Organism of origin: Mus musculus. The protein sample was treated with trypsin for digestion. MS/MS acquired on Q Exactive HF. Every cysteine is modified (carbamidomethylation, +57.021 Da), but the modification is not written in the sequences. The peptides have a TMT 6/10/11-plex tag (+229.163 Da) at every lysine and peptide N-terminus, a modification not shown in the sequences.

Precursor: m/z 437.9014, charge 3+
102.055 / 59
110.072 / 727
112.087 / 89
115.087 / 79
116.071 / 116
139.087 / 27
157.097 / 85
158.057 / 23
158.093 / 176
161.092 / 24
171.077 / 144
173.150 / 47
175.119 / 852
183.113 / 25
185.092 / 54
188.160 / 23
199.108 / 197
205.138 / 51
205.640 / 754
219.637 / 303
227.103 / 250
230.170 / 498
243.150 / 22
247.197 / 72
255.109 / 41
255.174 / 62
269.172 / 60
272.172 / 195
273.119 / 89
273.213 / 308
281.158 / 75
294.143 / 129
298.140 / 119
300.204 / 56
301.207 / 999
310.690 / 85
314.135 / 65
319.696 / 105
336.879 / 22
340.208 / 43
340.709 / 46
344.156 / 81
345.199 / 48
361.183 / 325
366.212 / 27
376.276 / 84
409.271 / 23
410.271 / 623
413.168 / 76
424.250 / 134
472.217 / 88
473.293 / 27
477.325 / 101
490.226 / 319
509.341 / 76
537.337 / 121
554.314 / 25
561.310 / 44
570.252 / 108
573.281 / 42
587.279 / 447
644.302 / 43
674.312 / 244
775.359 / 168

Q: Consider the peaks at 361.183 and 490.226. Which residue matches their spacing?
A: The match is glutamate (E): gap 129.043, residue mass 129.043.

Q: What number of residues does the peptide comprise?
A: Length: 10 residues.

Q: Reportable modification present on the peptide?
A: The answer is no.

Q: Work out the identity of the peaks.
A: y1 +R (175.12) | y3 +AD (361.18) | y4 +E (490.23) | y5 +P (587.28) | y5++ (294.14) | y6 +S (674.31) | y7 +T (775.36) | b1 +A (301.21) | b2++ +H (219.64) | b3 +V (537.34) | b3++ (269.17) | b4++ +T (319.70) | y1-NH3 (158.09) | y2-NH3 (273.12) | y3-NH3 (344.16) | y4-H2O (472.22) | y5-NH3 (570.25) | b4-H2O++ (310.69) | a1 (273.21) | a2 (410.27) | a3 (509.34) | SP-CO internal (157.10) | SP internal (185.09) | PE-CO internal (199.11) | PE internal (227.10) | PEA internal (298.14) | SPE internal (314.14) | PEAD internal (413.17) | Imm-E (102.06) | Imm-H (110.07) | Imm-R-NH3 (112.09) | cleaved tag (230.17)

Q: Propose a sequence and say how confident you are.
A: AHVTSPEADR
Estimated confidence: 99%

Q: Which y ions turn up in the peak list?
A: y1, y3, y4, y5, y6 and y7.